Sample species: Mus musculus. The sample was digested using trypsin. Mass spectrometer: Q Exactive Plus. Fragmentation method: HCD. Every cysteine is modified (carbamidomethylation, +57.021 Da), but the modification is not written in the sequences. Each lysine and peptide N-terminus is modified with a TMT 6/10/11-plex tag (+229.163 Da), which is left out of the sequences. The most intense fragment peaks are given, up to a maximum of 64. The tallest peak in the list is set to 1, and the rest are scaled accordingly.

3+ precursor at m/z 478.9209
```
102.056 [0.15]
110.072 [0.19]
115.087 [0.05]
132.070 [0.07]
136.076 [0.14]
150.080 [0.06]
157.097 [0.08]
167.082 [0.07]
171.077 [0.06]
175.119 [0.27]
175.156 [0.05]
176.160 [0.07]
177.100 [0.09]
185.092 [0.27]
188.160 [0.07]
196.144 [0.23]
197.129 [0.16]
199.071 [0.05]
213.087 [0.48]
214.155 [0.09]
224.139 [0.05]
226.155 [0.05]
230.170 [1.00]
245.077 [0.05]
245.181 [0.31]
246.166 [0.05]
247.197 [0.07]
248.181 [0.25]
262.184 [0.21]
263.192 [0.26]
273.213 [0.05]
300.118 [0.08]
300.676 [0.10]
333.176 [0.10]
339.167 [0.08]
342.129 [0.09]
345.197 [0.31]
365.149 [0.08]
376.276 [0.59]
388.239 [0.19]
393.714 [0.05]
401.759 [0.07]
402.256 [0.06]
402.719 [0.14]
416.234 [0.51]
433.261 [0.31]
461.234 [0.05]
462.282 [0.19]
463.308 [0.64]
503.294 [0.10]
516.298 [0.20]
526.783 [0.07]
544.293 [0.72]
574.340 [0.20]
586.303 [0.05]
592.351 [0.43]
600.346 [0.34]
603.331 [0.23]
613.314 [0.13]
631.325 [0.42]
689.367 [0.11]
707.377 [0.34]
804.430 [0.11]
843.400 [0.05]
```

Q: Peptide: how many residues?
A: Length: 9 residues.

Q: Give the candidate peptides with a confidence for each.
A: DAQSPDESK
Est. probability: 0.99

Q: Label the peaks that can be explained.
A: 376.276 is y1 +K, 463.308 is y2 +S, 592.351 is y3 +E, 707.377 is y4 +D, 804.430 is y5 +P, 402.719 is y5 2+, 345.197 is b1 +D, 416.234 is b2 +A, 544.293 is b3 +Q, 631.325 is b4 +S, 843.400 is b6 +PD, 574.340 is y3-H2O, 689.367 is y4-H2O, 393.714 is y5-H2O 2+, 613.314 is b4-H2O, 388.239 is a2, 516.298 is a3, 603.331 is a4, 157.097 is internal SP-CO, 167.082 is internal SP-H2O, 185.092 is internal SP, 213.087 is internal PD, 245.077 is internal DE, 300.118 is internal SPD, 342.129 is internal PDE, 102.056 is immonium E, 230.170 is whole tag

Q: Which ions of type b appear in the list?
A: b1, b2, b3, b4 and b6.

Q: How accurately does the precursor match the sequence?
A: The calculated m/z comes out at 478.9207, for an error of +0.3 ppm.

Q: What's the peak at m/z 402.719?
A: Assignment for m/z 402.719: y5 2+, i.e. the last 5 residues (PDESK), charge 2+.